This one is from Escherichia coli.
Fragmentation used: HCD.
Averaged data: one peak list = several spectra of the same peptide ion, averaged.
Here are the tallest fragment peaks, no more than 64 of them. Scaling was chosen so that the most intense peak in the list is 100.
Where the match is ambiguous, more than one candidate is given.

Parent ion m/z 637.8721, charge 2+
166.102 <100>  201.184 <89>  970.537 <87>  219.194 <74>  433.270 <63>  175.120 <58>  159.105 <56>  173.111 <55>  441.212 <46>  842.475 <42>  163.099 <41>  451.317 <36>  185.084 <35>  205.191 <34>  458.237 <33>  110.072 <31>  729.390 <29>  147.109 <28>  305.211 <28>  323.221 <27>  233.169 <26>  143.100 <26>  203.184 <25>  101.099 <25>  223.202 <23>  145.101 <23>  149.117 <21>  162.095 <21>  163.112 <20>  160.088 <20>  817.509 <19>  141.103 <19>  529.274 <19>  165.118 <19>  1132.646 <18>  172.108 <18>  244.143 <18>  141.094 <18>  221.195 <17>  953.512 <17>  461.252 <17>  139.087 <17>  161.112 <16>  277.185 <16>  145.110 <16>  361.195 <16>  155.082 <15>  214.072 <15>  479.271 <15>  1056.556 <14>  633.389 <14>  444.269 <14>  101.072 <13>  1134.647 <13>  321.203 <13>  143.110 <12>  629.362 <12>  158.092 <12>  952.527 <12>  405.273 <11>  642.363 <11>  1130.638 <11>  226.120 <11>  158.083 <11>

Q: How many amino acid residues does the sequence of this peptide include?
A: The peptide has 9 residues.

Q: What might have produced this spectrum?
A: (+304.21)-QLSLAPGER [firm, 99%]

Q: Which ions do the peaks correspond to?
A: Q immonium 101.072; y1-NH3 158.092; y1 175.120; APG internal 226.120; whole tag 305.211; a1 405.273; b1 433.270; y4-NH3 441.212; y4 458.237; y5 529.274; prec-NH3(2+) 629.362; b3 633.389; y6 642.363; y7 729.390; b5 817.509; y8 842.475